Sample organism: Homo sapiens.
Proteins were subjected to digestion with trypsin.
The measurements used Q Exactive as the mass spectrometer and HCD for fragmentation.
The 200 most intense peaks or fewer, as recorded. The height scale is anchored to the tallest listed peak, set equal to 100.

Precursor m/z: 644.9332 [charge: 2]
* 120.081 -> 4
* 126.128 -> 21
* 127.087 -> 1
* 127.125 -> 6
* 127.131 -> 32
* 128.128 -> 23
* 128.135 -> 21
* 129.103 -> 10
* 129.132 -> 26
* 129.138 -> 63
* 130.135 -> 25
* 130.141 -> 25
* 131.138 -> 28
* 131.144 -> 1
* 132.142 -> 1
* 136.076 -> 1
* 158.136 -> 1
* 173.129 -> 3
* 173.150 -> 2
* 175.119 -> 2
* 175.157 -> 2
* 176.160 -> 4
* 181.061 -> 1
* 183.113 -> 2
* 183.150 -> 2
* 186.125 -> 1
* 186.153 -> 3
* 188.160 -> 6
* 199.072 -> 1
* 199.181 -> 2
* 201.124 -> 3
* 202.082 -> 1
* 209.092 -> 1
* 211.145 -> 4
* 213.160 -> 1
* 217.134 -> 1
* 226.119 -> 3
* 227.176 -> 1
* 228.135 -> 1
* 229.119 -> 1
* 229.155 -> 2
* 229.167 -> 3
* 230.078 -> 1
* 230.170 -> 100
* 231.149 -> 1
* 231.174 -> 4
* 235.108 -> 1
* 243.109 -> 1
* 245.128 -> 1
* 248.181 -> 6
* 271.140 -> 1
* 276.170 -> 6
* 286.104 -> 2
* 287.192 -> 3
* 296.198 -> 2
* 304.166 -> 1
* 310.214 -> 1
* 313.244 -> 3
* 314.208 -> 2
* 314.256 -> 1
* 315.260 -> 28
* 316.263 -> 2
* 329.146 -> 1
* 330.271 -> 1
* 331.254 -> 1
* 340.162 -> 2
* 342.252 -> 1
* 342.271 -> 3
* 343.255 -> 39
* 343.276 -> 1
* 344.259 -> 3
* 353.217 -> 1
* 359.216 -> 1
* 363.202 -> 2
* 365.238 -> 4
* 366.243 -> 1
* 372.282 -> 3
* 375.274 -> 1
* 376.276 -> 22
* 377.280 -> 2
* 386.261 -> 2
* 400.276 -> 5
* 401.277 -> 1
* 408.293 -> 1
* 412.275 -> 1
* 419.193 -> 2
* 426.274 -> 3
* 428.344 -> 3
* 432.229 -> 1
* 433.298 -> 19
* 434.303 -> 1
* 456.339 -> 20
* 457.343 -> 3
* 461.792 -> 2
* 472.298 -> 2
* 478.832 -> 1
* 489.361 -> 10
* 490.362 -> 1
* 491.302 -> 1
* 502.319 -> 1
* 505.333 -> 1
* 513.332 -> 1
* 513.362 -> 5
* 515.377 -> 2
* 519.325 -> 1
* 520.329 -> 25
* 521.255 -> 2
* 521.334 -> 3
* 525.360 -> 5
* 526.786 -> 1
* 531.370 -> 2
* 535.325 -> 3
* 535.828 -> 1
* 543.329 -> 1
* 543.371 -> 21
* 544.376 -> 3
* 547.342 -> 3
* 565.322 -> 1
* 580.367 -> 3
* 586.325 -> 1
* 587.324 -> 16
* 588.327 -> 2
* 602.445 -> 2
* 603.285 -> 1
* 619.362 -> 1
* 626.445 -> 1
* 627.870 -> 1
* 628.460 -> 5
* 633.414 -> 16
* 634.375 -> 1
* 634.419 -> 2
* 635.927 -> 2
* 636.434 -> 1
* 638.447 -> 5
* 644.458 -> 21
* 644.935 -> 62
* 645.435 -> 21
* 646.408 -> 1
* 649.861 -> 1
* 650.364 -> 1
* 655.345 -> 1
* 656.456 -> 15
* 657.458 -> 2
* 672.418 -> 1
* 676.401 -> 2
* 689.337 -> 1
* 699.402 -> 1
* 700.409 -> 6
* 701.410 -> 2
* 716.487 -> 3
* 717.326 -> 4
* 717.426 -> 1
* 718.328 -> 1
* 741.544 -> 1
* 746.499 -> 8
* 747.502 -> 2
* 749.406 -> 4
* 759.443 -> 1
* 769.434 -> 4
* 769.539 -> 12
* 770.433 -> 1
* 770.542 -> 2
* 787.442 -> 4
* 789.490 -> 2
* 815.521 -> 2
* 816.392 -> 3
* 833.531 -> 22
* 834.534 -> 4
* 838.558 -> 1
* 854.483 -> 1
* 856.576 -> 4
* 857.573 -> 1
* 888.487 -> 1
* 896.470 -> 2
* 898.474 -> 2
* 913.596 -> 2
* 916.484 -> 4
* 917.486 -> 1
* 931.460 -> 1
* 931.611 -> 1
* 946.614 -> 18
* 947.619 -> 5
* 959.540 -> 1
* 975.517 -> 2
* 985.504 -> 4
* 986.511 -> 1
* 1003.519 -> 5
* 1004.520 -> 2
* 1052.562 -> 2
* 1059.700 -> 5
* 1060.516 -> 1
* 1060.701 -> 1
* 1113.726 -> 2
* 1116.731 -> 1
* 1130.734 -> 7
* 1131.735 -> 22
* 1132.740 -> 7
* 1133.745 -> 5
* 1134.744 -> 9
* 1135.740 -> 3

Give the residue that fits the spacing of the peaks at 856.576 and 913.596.
The separation is 57.020, consistent with glycine (G) at residue mass 57.021.

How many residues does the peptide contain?
It contains 8 residues.

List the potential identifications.
(+229.16)-IISLLSGK(+229.16) [very high]

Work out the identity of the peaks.
y1 = 376.276, y2 = 433.298, y3 = 520.329, y4 = 633.414, y5 = 746.499, y6 = 833.531, y7 = 946.614, b1 = 343.255, b2 = 456.339, b3 = 543.371, b4 = 656.456, b5 = 769.539, b6 = 856.576, b7 = 913.596, y3-H2O = 502.319, y5-NH3^2 = 365.238, y6-H2O = 815.521, b3-H2O = 525.360, b4-H2O = 638.447, b6-H2O = 838.558, a1 = 315.260, a2 = 428.344, a3 = 515.377, a4 = 628.460, a5 = 741.544, precursor-H2O^2 = 635.927, precursor^2 = 644.935, int. IS-CO = 173.129, int. IS-H2O = 183.113, int. LL-CO = 199.181, int. IS = 201.124, int. LL = 227.176, int. ISL-H2O = 296.198, int. ISL = 314.208, tag ion = 230.170, tag reporter = 126.128, tag reporter = 127.125, tag reporter = 127.131, tag reporter = 128.128, tag reporter = 128.135, tag reporter = 129.132, tag reporter = 129.138, tag reporter = 130.135, tag reporter = 130.141, tag reporter = 131.138, tag reporter = 131.144, tag reporter+i = 132.142, tag ion+i = 231.174, a1+i = 316.263, b1+i = 344.259, y1+i = 377.280, y2+i = 434.303, b2+i = 457.343, y3+i = 521.334, b3+i = 544.376, y4+i = 634.419, precursor-H2O^2+i = 636.434, precursor^2+i = 645.435, b4+i = 657.458, y5+i = 747.502, b5+i = 770.542, y6+i = 834.534, b6+i = 857.573, y7+i = 947.619